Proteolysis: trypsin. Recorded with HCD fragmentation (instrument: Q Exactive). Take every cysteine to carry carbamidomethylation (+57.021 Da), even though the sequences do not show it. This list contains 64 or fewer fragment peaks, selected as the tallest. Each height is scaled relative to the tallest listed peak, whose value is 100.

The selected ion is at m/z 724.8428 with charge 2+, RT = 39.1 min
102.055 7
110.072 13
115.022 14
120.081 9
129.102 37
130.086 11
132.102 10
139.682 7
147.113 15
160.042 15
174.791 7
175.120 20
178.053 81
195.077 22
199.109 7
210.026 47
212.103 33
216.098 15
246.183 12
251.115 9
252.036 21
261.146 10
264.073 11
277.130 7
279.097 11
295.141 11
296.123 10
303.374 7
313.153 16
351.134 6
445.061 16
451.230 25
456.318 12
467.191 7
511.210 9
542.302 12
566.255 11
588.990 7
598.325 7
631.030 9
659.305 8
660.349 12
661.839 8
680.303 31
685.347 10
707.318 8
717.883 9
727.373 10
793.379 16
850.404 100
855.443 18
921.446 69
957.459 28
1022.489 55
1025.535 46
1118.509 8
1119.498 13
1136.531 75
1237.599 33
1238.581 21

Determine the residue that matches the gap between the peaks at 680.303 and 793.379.
Subtraction gives 113.076, which matches the residue mass of leucine or isoleucine (L/I) (113.084).

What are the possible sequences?
NPTNTAGLNDFER
Posterior probability: 99%

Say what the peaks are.
102.06 → Imm-E
120.08 → Imm-F
175.12 → y1
195.08 → b2-NH3
199.11 → PT internal
212.10 → b2
216.10 → TN internal
295.14 → b3-H2O
296.12 → b3-NH3
313.15 → b3
451.23 → y3
511.21 → b5-NH3
566.26 → y4
659.31 → y12-NH3++
680.30 → y5
793.38 → y6
850.40 → y7
921.45 → y8
1022.49 → y9
1118.51 → y10-H2O
1119.50 → y10-NH3
1136.53 → y10
1237.60 → y11

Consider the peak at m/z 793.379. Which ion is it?
m/z 793.379 = y6; the last 6 residues (LNDFER), charge 1+.

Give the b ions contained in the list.
b2 and b3.